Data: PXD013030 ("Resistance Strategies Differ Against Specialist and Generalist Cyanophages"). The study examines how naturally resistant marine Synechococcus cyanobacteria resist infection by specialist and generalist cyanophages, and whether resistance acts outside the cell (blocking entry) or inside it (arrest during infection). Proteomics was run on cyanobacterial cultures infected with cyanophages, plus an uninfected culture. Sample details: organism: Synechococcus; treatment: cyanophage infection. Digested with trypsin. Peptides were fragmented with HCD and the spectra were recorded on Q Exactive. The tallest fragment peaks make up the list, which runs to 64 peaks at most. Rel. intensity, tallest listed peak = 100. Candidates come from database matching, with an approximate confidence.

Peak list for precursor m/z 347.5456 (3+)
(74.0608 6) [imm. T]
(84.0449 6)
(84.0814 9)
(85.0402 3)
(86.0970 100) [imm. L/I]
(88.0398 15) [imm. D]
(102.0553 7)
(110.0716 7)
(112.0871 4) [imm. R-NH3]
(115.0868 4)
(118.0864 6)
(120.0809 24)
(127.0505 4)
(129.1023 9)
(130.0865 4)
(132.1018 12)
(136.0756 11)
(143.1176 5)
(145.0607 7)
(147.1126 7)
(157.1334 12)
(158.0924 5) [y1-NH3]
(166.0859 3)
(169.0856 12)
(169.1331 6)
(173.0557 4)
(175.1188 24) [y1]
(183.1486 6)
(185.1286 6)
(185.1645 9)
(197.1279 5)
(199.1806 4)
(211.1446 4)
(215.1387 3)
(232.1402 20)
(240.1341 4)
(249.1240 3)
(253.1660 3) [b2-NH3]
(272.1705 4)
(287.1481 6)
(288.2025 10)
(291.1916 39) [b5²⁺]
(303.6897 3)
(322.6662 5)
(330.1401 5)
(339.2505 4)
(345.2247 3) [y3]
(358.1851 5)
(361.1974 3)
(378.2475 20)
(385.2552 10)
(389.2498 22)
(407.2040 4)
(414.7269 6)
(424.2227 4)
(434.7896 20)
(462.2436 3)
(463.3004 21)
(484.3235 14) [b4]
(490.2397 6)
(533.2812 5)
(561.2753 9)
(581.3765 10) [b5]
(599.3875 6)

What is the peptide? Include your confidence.
1) RLTIPDAVR, highly likely

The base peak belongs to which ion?
The signal at m/z 86.0970 is annotated imm. L/I: the immonium ion of leucine or isoleucine.

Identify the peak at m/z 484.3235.
m/z 484.3235 represents b4, namely the first 4 residues (RLTI), charge 1+.